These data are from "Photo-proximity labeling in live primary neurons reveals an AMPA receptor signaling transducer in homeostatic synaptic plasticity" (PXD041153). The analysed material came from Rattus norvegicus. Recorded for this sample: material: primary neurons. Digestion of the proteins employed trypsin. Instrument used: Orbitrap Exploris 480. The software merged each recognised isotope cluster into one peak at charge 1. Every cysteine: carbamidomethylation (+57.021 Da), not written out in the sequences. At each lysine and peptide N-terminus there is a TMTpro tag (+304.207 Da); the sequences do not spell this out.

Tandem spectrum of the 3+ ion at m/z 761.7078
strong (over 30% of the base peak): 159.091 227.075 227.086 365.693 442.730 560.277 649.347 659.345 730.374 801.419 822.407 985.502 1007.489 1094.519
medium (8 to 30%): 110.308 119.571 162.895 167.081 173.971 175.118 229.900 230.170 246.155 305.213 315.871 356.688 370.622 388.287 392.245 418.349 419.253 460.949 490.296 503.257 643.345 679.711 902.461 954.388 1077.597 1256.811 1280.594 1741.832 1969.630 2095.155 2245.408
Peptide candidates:
- NAH[+15.9949]SATTWSGQYVGGAEAR: 90%
Modifications: oxidation on H3; Molecular formula: C91[13C]7H148N28[15N]2O33; Calculated mass: 2282.1001 Da; Mass error: +0.7 ppm; Intensity explained: 66%; Bonds covered: 15 of 18; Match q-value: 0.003; From protein: Streptavidin (P22629); Order taken from the database: G10-Q11, G15-E17
Matched peaks: y1 at 175.118 | y2 at 246.155 | y5 at 503.257 | y6 at 560.277 | y7 at 659.345 | y8 at 822.407 | y10 at 1007.489 | y11 at 1094.519 | y12 at 1280.594 | b1 at 419.253 | b2 at 490.296 | b3 at 643.345 | b4 at 730.374 | b4++ at 365.693 | b5 at 801.419 | b6 at 902.461 | b4-H2O++ at 356.688 | b6-H2O++ at 442.730 | b7-H2O at 985.502 | immonium W at 159.091 | cleaved tag at 305.213